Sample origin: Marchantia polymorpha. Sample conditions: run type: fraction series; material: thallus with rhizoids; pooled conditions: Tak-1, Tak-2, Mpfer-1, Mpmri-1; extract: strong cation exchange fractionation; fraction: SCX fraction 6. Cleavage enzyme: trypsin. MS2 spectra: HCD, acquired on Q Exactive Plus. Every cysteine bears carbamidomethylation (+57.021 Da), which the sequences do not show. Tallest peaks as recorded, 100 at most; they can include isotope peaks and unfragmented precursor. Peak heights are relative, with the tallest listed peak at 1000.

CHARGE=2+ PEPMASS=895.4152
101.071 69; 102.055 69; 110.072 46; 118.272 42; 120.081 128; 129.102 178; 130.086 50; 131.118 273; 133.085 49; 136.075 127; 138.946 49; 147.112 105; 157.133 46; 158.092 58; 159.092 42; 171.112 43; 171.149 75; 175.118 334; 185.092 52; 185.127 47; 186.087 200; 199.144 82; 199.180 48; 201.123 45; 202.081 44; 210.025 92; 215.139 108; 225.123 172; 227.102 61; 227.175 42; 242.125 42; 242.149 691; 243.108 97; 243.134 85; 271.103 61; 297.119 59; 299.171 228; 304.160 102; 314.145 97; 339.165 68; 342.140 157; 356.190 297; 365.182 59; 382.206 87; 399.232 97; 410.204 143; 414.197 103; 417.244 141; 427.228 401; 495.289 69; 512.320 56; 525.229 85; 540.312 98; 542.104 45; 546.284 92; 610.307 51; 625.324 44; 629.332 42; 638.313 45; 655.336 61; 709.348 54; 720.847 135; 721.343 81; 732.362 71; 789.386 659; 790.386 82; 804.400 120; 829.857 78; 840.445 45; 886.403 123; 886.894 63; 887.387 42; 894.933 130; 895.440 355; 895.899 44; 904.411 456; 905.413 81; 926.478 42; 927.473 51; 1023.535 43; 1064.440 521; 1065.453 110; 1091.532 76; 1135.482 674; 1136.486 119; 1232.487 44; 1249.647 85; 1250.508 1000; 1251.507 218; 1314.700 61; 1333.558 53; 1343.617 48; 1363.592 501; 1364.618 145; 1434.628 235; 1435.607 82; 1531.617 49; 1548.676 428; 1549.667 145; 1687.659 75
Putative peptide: LQNALDACN(deam)GWELER - very strong
Theoretical neutral mass: 1788.8101 Da | Explained intensity: 69% | Cleavages seen: 13 of 14 | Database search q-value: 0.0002 | Source protein: ABC transporter domain-containing protein (AXG93_531s1170, A0A176VP08) | Location: 228-242 | Organism: Marchantia polymorpha
Fragment ions: 175.118 (y1), 304.160 (y2), 417.244 (y3), 546.284 (y4), 732.362 (y5), 789.386 (y6), 904.411 (y7), 1064.440 (y8), 1135.482 (y9), 1250.508 (y10), 1363.592 (y11), 1434.628 (y12), 1548.676 (y13), 242.149 (b2), 356.190 (b3), 427.228 (b4), 540.312 (b5), 655.336 (b6), 886.403 (b8), 158.092 (y1-NH3), 399.232 (y3-H2O), 1232.487 (y10-H2O), 829.857 (y14-H2O²⁺), 225.123 (b2-NH3), 339.165 (b3-NH3), 410.204 (b4-NH3), 638.313 (b6-NH3), 709.348 (b7-NH3), 512.320 (a5), 157.133 (int(AL-CO)), 185.127 (int(AL)), 186.087 (int(NA)), 215.139 (int(EL-CO)), 243.108 (int(QN)), 243.134 (int(EL)), 299.171 (int(NAL)), 314.145 (int(QNA)), 414.197 (int(NALD)), 101.071 (Imm-Q), 102.055 (Imm-E), 159.092 (Imm-W), 790.386 (y6 13C), 905.413 (y7 13C), 1065.453 (y8 13C), 1136.486 (y9 13C), 1251.507 (y10 13C), 1549.667 (y13 13C)